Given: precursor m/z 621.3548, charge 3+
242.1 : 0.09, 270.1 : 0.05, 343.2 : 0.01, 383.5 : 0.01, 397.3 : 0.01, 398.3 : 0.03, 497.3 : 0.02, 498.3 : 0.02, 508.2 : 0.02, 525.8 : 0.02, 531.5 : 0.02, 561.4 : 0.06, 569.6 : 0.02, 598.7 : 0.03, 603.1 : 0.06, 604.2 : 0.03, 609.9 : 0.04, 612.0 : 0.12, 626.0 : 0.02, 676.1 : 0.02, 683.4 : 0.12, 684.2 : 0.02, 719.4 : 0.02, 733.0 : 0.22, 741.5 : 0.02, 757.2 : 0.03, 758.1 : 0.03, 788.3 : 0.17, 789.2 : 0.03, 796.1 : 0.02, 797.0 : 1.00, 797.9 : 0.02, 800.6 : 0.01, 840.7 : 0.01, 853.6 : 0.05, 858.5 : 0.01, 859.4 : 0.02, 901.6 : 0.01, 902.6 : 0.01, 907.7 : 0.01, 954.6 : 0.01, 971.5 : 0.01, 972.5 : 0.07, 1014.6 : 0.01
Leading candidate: (cam)-VIQVDEPALREGLPLR [very likely]
Modifications: carbamidomethylation on the N-terminus
Calculated monoisotopic mass: 1861.0421 Da
Precursor error: +0.2 ppm
Share of listed intensity explained: 66%
Bond coverage: 6 of 15
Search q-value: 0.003
Organism: Staphylococcus aureus
Observed mass: 1861.043 Da
Order not shown by the fragments: V4-D5, P7-G12, L13-R16
Peak assignments:
- a2, 242.1
- b3, 398.3
- y4, 498.3
- y10^2, 561.4
- b5, 612.0
- y11^2, 626.0
- y12^2 or b12^2, 683.4
- y13^2, 733.0
- b6, 741.5
- y14^2, 797.0
- y15^2, 853.6

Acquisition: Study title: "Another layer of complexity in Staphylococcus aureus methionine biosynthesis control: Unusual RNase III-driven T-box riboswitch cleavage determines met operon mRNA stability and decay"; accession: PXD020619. The specimen is from Staphylococcus aureus subsp. aureus str. Newman. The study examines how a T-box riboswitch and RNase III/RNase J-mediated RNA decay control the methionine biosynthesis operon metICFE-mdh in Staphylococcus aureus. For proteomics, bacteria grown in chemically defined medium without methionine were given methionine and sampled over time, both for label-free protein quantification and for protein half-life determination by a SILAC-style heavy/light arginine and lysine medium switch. The sample: strain: Newman; material: cells; medium: chemically defined medium without methionine; treatment: methionine addition after methionine deprivation; dose: 10 mM methionine. The proteins underwent trypsin digestion. Low-resolution MS/MS; allow 0.5 m/z on fragment masses.